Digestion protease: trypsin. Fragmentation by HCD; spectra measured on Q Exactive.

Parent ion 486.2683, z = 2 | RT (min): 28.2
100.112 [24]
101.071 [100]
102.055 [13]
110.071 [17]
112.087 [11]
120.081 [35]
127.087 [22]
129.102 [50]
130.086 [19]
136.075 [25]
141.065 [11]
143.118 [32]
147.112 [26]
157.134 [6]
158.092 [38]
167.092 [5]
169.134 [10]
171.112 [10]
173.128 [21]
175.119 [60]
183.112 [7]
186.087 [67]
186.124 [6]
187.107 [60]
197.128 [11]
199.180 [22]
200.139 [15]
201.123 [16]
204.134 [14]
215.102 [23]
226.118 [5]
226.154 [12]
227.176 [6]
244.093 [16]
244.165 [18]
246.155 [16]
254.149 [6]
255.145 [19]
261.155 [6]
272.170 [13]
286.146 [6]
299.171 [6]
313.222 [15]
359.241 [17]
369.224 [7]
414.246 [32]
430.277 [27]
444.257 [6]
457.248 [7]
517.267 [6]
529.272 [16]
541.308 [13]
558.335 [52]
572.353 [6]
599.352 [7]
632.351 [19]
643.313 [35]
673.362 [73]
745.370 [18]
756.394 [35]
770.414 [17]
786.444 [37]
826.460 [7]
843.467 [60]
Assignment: [Carbamidomethyl]-AGLDQAIAR, 85%
PTMs: carbamidomethylation on the N-terminus
Molecular formula: C40H70N14O14
Precursor mass error: +2.5 ppm
Explained intensity: 41%
Backbone bonds with an ion: 8 of 8
Neutral mass: 970.522 Da
Order not fixed by the main ion series: none
Ions assigned: 101.071: a1; 112.087: Imm-R-NH3; 158.092: a2; 175.119: y1; 186.087: b2; 246.155: y2; 299.171: b3; 359.241: y3; 430.277: y4; 541.308: y5-NH3; 558.335: y5; 673.362: y6; 786.444: y7; 843.467: y8